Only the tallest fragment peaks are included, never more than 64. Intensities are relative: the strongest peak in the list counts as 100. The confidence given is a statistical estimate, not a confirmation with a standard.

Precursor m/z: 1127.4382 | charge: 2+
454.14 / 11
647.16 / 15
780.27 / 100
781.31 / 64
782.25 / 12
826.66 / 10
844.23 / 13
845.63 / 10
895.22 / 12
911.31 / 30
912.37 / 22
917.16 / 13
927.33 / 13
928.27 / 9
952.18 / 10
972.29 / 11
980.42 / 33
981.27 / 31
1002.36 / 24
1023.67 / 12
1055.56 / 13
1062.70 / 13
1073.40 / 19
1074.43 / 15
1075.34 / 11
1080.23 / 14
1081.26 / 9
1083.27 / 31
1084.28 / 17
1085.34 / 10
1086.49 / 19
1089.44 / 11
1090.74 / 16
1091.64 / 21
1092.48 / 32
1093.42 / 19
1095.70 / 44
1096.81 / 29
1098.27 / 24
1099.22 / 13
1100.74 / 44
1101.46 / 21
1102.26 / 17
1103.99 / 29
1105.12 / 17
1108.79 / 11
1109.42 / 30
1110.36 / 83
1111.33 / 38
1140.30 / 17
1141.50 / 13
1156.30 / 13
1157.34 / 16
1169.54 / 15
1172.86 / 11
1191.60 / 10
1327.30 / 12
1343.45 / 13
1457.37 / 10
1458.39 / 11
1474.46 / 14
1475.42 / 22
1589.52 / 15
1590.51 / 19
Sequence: MYGGGAGAGMNMGGDM[Oxidation]PGGDYSGK
Confidence: tentative, 55%
Also possible: MYGGGAGAGMNM[Oxidation]GGDMPGGDYSGK - speculative, 20%; MYGGGAGAGM[Oxidation]NMGGDMPGGDYSGK - speculative, 10%
Ion assignments (best match):
| m/z | ion |
|---|---|
| 454.14 | y4 |
| 647.16 | b8-H2O |
| 780.27 | y8 |
| 781.31 | y8 isotope |
| 927.33 | y9 |
| 928.27 | y9 isotope |
| 952.18 | y21++ |
| 980.42 | y22++ |
| 1098.27 | b12 |
| 1099.22 | b12 isotope |
| 1156.30 | y12 |
| 1327.30 | b15 |
| 1474.46 | b16 |
| 1589.52 | y16 |

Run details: Proteins were proteolysed with trypsin. MS/MS fragmentation: CID. Expect fragment mass errors of up to 0.5 m/z.